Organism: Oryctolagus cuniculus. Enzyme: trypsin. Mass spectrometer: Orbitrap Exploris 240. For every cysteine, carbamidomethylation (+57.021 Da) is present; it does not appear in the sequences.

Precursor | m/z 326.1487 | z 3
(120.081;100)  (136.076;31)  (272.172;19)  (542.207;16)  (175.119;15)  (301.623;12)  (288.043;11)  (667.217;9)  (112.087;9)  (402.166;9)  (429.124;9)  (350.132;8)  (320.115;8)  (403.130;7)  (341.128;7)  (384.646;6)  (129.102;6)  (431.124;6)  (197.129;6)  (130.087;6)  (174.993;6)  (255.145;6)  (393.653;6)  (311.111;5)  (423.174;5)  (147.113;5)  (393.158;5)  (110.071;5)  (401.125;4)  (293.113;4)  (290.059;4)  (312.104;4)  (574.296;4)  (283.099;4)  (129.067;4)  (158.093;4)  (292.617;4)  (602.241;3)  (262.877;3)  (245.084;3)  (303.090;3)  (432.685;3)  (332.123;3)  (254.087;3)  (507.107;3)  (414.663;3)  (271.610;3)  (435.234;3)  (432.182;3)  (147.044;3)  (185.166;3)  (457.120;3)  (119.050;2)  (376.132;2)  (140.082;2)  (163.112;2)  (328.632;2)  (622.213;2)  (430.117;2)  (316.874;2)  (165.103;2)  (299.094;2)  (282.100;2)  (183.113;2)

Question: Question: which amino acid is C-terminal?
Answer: It is arginine (R).

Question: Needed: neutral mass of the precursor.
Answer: Mass (neutral) 975.424 Da, computed as (m/z − 1.00728) × 3.

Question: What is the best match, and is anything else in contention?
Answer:
* FACYYPR - strong

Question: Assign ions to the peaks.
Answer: 175.119: y1, 272.172: y2, 435.234: y3, 542.207: b4, 158.093: y1-17, 255.145: y2-17, 112.087: imm(R-17), 120.081: imm(F), 136.076: imm(Y)

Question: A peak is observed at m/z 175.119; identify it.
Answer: Ion: y1. m/z: 175.119. Corresponds to the last residue (R), charge 1+.

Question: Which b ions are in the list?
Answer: b4.

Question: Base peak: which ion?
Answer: It is imm(F) at m/z 120.081: the immonium ion of phenylalanine.

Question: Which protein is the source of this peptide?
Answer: Uncharacterized protein (LOC127488891, G1SS91), residues 1615 to 1621.